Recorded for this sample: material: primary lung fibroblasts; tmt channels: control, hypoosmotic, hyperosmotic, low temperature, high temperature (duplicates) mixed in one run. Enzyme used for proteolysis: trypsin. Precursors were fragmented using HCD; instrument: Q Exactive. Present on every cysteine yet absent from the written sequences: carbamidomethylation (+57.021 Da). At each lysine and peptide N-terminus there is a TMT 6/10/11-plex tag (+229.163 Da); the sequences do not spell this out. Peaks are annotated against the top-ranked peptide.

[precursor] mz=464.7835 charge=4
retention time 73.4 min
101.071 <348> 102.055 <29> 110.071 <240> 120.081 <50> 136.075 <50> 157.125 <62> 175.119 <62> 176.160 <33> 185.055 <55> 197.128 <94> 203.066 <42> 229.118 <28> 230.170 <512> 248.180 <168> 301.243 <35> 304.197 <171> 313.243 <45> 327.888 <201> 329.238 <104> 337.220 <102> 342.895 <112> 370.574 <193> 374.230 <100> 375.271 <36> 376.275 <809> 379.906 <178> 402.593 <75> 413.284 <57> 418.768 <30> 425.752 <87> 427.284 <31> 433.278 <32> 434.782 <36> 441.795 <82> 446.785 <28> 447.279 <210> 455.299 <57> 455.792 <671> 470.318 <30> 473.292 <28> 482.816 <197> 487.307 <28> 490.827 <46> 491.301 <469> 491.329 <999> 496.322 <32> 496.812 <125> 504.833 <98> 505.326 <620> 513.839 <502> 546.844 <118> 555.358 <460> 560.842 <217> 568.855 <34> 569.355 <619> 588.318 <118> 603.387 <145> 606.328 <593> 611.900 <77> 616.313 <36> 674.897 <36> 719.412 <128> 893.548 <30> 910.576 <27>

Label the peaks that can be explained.
376.275 (y1), 491.301 (y2), 606.328 (y3), 719.412 (y4), 427.284 (b5++), 910.576 (b6), 455.792 (b6++), 304.197 (b6+++), 505.326 (b7++), 337.220 (b7+++), 569.355 (b8++), 379.906 (b8+++), 473.292 (y2-H2O), 588.318 (y3-H2O), 418.768 (b5-NH3++), 893.548 (b6-NH3), 446.785 (b6-H2O++), 447.279 (b6-NH3++), 496.322 (b7-H2O++), 496.812 (b7-NH3++), 560.842 (b8-NH3++), 674.897 (b10-NH3++), 229.118 (int. LD), 101.071 (imm Q), 230.170 (cleaved tag)

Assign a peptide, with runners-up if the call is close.
RRPTLGVQLDDK - high, 99%

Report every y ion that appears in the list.
y1, y2, y3 and y4.

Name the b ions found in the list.
b5, b6, b7 and b8.